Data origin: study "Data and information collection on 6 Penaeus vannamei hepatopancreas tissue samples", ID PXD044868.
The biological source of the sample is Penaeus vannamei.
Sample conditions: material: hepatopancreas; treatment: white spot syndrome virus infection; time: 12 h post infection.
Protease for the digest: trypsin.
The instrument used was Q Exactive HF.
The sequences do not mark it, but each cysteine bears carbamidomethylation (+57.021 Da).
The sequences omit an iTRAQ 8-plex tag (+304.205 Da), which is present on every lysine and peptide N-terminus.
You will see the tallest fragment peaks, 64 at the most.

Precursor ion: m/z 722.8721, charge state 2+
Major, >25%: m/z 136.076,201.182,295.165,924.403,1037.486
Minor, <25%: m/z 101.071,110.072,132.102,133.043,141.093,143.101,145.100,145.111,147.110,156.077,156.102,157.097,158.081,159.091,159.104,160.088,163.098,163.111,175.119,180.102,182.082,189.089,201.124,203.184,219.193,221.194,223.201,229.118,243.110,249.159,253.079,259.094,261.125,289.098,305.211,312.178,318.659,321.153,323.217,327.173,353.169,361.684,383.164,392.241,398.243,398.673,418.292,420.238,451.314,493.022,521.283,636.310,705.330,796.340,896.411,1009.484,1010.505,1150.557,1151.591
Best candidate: SEDCQLIYI
Assignment confidence: 0.99
Other possibilities: none found
Formula: C56[13C]7H101N14[15N]O21S; Explained intensity: 41%; Source protein: Microsomal triglyceride transfer protein large subunit (C7M84_021238, A0A3R7LWE3); Taxon: Penaeus vannamei; Residues whose order the peaks leave open: none
Explained peaks: 101.071 (imm Q), 132.102 (y1), 133.043 (imm C(cam)), 136.076 (imm Y), 295.165 (y2), 305.211 (tag ion), 392.241 (b1), 521.283 (b2), 636.310 (b3), 796.340 (b4), 924.403 (b5), 1009.484 (a6), 1037.486 (b6), 1150.557 (b7)